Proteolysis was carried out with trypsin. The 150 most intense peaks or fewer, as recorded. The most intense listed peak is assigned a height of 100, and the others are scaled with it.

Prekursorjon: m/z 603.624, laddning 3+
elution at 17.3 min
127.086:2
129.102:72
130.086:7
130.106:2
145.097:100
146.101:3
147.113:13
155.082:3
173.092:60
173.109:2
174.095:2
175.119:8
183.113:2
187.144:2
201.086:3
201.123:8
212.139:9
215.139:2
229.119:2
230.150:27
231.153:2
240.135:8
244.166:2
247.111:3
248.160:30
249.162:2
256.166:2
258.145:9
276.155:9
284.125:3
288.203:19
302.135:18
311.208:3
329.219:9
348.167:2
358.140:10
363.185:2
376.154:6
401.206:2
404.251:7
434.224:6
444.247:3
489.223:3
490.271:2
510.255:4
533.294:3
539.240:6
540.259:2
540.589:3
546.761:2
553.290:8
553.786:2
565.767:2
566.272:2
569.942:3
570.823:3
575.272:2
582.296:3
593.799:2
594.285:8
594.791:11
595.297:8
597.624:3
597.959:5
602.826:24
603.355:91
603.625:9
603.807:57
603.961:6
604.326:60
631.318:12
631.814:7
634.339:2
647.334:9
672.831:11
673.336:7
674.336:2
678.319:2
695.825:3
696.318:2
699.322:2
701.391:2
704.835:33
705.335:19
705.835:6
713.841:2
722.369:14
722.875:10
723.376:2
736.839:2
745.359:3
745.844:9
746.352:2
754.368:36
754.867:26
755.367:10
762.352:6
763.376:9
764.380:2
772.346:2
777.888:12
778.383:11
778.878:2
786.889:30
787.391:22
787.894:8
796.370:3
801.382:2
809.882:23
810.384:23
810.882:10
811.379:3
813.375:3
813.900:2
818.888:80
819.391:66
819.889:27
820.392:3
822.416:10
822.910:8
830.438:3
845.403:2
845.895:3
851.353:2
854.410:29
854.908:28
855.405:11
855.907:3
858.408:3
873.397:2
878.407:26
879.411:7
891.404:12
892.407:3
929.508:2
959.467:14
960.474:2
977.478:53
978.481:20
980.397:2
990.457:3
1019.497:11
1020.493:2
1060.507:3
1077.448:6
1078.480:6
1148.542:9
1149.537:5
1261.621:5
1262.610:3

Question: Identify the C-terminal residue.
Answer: Lysine, symbol K.

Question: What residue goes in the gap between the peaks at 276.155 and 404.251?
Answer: The residue mass of lysine (K) is 128.095, which matches the gap of 128.096.

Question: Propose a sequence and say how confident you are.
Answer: TAEVM(ox)IEKEDNEKEK 0.99

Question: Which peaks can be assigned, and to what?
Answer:
mz,ion
129.10,y(1)-H2O
130.09,y(1)-NH3
130.11,y(1)-H2O isotope
145.10,a(2)
146.10,a(2) isotope
147.11,y(1)
155.08,b(2)-H2O
173.09,b(2)
174.10,b(2) isotope
201.09,int(AE)
201.12,int(EV-CO)
229.12,int(EV)
247.11,int(VM(ox))
258.15,y(2)-H2O
276.16,y(2)
284.13,b(3)-H2O
302.14,b(3)
376.15,int(EVM(ox))
401.21,b(4)
404.25,y(3)
510.26,y(8)++
533.29,y(4)
565.77,y(9)-H2O++
566.27,y(9)-H2O++ isotope
569.94,y(14)+++
597.62,prec-H2O+++
597.96,prec-H2O+++ isotope
603.63,prec+++
603.96,prec+++ isotope
631.32,y(10)++
647.33,y(5)
672.83,y(11)-CH4SO++
673.34,y(11)-CH4SO++ isotope
695.83,y(11)-H2O++
704.84,y(11)++
705.34,y(11)++ isotope
705.84,y(11)++ 2nd isotope
722.37,y(12)-CH4SO++
722.88,y(12)-CH4SO++ isotope
723.38,y(12)-CH4SO++ 2nd isotope
745.36,y(12)-H2O++
754.37,y(12)++
754.87,y(12)++ isotope
755.37,y(12)++ 2nd isotope
772.35,b(7)-H2O
786.89,y(13)-CH4SO++
787.39,y(13)-CH4SO++ isotope
787.89,y(13)-CH4SO++ 2nd isotope
809.88,y(13)-H2O++
810.38,y(13)-H2O++ isotope
810.88,y(13)-H2O++ 2nd isotope
811.38,y(13)-H2O++ 3rd isotope
818.89,y(13)++
819.39,y(13)++ isotope
819.89,y(13)++ 2nd isotope
820.39,y(13)++ 3rd isotope
845.40,y(14)-H2O++
854.41,y(14)++
854.91,y(14)++ isotope
855.41,y(14)++ 2nd isotope
855.91,y(14)++ 3rd isotope
873.40,y(7)-H2O
891.40,y(7)
892.41,y(7) isotope
1019.50,y(8)
1020.49,y(8) isotope
1148.54,y(9)
1149.54,y(9) isotope
1261.62,y(10)
Probable co-eluting peptide: TKVDETVADTK, 2+, precursor 603.81. Ions: b(2) 230.15, y(2) 248.16, b(3) 329.22, y(3) 363.19, y(4) 434.22, b(4) 444.25, y(6) 634.34, b(6) 674.34, y(8) 878.41, b(9) 959.47, y(9) 977.48